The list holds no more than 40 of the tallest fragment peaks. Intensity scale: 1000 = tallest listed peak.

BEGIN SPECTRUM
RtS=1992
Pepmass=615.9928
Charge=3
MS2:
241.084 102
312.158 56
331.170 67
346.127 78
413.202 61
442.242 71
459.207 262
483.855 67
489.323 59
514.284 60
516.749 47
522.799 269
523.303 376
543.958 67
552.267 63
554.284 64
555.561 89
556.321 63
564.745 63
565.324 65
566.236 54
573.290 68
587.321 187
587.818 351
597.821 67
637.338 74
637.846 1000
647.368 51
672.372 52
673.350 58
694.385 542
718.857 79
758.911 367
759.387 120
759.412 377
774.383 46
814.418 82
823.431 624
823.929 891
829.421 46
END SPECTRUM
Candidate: SIEEITEPQLERVFR
ID confidence: 90%
Monoisotopic mass: 1844.9632 Da; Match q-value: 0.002; From protein: NADPH-dependent aldehyde reductase 1, chloroplastic-like (LOC101505375, A0A1S2YP40); Protein positions: 142-156; Taxon: Cicer arietinum; Peptide ends: one end was not made by the enzyme; Order not fixed by the main ion series: S1-I2, P8-R15
Matched peaks:
| m/z | ion |
|---|---|
| 312.16 | b3-H2O+ |
| 459.21 | b4+ |
| 514.28 | y8-NH3++ |
| 522.80 | y8++ |
| 554.28 | b5-H2O+ |
| 587.32 | y9++ |
| 637.85 | y10++ |
| 673.35 | b6+ |
| 694.39 | y11++ |
| 758.91 | y12++ |
| 759.41 | y12++ isotope |
| 814.42 | y13-H2O++ |
| 823.43 | y13++ |
| 823.93 | y13++ isotope |

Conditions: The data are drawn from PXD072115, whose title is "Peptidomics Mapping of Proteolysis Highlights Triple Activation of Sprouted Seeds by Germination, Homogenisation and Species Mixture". The spectra were recorded on timsTOF Pro.